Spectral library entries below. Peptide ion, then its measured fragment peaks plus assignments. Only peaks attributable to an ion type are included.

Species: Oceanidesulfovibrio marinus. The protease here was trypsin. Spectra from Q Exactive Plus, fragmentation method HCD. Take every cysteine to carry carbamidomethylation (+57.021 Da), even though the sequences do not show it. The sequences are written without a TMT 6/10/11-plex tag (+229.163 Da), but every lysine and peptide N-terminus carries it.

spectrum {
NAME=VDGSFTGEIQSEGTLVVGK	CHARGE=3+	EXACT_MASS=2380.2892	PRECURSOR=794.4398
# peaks
101.0712  59 Q immonium, 102.0553  54 E immonium, 120.0809  70 F immonium, 159.0764  40 internal TG, 187.0711  86 internal GE
198.0870  82 internal QS-H2O, 199.0713  39 internal SE-H2O, 216.0975  56 internal QS, 217.0816  84 internal SE, 230.1698  176 tag ion
242.1495  110 internal IQ, 274.1031  38 internal SEG, 288.1185  59 internal TGE, 329.2383  35 b1, 376.2747  312 y1
433.2964  999 y2, 444.2635  44 b2, 532.3649  838 y3, 588.3193  47 b4, 631.4330  553 y4
735.3861  132 b5, 744.5166  125 y5, 836.4355  131 b6, 845.5620  46 y6, 884.5757  36 y7-H2O
893.4554  62 b7, 902.5863  101 y7, 1022.4987  490 b8, 1135.5822  291 b9, 1263.6392  191 b10
}
Confidence: 0.99